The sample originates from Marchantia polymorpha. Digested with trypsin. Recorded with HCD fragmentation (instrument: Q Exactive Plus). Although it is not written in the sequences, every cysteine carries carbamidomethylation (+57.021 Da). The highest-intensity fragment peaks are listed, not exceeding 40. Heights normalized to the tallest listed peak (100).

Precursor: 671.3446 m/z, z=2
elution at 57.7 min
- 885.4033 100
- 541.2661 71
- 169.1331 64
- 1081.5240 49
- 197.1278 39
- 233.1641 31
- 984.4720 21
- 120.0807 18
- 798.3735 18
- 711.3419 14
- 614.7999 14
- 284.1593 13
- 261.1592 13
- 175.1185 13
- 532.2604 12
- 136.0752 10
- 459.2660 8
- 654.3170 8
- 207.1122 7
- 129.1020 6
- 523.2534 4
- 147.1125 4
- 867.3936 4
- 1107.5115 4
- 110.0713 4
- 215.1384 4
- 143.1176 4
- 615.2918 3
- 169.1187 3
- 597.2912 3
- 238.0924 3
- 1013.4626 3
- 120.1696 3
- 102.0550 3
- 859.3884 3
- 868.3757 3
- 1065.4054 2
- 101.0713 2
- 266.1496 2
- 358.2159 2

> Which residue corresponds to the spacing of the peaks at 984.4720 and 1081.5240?
Spacing 97.0520 -> proline (P), residue mass 97.0528.

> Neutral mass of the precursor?
1340.675 Da, obtained as 2 × (m/z − 1.00728).

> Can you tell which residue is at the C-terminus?
Arginine (R)

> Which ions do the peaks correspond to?
175.1185 y(1) +R
654.3170 y(6)
711.3419 y(7) +G
798.3735 y(8) +S
885.4033 y(9) +S
984.4720 y(10) +V
1081.5240 y(11) +P
541.2661 y(11)++
614.7999 y(12)++ +F
261.1592 b(2) +IF
358.2159 b(3) +P
867.3936 y(9)-H2O
868.3757 y(9)-NH3
532.2604 y(11)-H2O++
233.1641 a(2)
169.1331 PV-CO internal
197.1278 PV internal
266.1496 PVS-H2O internal
284.1593 PVS internal
120.0807 imm F
136.0752 imm Y

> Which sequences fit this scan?
IFPVSSGGSTYAR (prob. 0.99)

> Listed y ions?
y1, y6, y7, y8, y9, y10, y11 and y12.

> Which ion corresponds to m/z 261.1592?
m/z 261.1592 represents b(2), namely the first 2 residues (IF), charge 1+.

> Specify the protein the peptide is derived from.
Uncharacterized protein (AXG93_203s1140, A0A176VIS7), residues 235 to 247.

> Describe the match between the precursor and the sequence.
The error is +1.6 ppm relative to the theoretical m/z of 671.3435.